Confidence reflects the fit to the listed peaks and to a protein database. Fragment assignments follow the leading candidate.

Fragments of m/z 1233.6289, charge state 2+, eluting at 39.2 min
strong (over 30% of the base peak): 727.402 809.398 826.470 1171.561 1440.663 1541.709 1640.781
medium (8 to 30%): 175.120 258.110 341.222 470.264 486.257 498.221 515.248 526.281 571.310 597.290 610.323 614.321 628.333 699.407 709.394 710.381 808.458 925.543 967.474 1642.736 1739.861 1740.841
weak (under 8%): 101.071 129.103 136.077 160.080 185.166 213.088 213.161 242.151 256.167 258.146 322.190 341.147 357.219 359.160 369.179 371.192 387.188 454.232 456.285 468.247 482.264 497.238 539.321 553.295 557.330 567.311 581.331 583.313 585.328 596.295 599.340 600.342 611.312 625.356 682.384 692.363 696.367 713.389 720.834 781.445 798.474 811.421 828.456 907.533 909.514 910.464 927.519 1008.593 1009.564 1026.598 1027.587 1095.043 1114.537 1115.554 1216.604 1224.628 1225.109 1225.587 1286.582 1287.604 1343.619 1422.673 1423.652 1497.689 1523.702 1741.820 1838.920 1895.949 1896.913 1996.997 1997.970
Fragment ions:
immonium Q: 101.07
y1: 175.12
a2: 185.17
b2: 213.16
int LQ: 242.15
int GVV: 256.17
int QE: 258.11
int TGV: 258.15
y2: 322.19
int PGEG: 341.15
b3: 341.22
int QET: 359.16
int LQE: 371.19
int ETGV: 387.19
b4: 470.26
y4: 526.28
b5-H2O: 553.30
b5: 571.31
a6: 600.34
b6-H2O: 610.32
b6-NH3: 611.31
b6: 628.33
a7: 699.41
b7-H2O: 709.39
b7-NH3: 710.38
y14++: 720.83
b7: 727.40
a8: 798.47
b8-H2O: 808.46
y7: 809.40
b8: 826.47
b9-H2O: 907.53
b9: 925.54
y9: 967.47
b10-NH3: 1009.56
b10: 1026.60
y10: 1114.54
y11: 1171.56
p-H2O++: 1224.63
p-NH3++: 1225.11
y12: 1286.58
y13: 1343.62
y14-NH3: 1423.65
y14: 1440.66
y15-H2O: 1523.70
y15: 1541.71
y16: 1640.78
y17: 1739.86
y18: 1838.92
y19: 1895.95
y20: 1997.00
Candidates, best first:
- VLQETGVVVTPGN[Deamidated]GFGTPGEGFFR (very high, 99%)
Monoisotopic mass: 2465.2227 Da
Explained intensity: 73%
Cleavages seen: 18 of 23
Measured neutral mass: 2465.243 Da

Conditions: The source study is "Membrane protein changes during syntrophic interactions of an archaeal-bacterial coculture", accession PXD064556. The study covers Nitratidesulfovibrio vulgaris str. Hildenborough and Methanococcus maripaludis S2. Recorded for this sample: material: whole cells; medium: CCMA medium, anaerobic, 37 °C; time: stationary phase. Digestion: trypsin. Note that the data were acquired on Orbitrap Exploris 480 with HCD fragmentation.